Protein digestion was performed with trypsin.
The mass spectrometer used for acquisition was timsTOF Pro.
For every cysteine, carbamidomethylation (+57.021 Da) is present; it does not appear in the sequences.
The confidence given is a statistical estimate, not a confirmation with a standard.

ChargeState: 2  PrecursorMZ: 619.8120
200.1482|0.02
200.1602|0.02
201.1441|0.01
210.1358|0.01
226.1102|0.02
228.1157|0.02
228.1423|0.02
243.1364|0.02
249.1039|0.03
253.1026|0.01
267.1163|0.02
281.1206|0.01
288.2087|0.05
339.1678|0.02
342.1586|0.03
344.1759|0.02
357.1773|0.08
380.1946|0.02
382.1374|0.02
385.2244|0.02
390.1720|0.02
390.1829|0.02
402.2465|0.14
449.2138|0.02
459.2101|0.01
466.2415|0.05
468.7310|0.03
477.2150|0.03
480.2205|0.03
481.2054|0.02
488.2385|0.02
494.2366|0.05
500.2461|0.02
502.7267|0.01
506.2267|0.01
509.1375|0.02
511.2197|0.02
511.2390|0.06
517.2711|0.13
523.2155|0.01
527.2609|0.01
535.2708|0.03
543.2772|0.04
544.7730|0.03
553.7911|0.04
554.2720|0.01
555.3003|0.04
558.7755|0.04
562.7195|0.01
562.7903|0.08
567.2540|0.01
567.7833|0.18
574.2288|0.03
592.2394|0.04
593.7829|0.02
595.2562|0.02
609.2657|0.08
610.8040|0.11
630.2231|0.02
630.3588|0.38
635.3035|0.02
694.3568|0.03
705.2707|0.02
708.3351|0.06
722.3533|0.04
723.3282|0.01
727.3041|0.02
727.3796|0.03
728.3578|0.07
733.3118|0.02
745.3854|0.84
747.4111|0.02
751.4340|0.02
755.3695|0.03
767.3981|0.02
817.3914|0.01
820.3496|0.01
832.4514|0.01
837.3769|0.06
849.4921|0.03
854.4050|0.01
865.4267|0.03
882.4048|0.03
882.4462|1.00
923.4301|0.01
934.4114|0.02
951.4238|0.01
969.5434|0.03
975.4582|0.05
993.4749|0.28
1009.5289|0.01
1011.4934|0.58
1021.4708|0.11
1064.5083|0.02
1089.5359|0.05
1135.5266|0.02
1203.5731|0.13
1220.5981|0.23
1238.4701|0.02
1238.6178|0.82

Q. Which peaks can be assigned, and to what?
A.
288.21 → y2
402.25 → y3
517.27 → y4
630.36 → y5
745.39 → y6
882.45 → y7
1011.49 → y8
562.79 → y9++
357.18 → b3
494.24 → b4
609.27 → b5
722.35 → b6
837.38 → b7
951.42 → b8
1064.51 → b9
385.22 → y3-NH3
500.25 → y4-NH3
727.38 → y6-H2O
728.36 → y6-NH3
865.43 → y7-NH3
993.47 → y8-H2O
553.79 → y9-H2O++
554.27 → y9-NH3++
339.17 → b3-H2O
477.22 → b4-NH3
592.24 → b5-NH3
820.35 → b7-NH3
466.24 → a4
694.36 → a6
923.43 → a8
610.80 → prec-H2O++
1238.62 → prec
243.14 → int LE
380.19 → int LEH
382.14 → int EHD
481.21 → int HDLD

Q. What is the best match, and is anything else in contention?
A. NLEHDLDNLR
Assignment confidence: 0.99
Not ruled out: none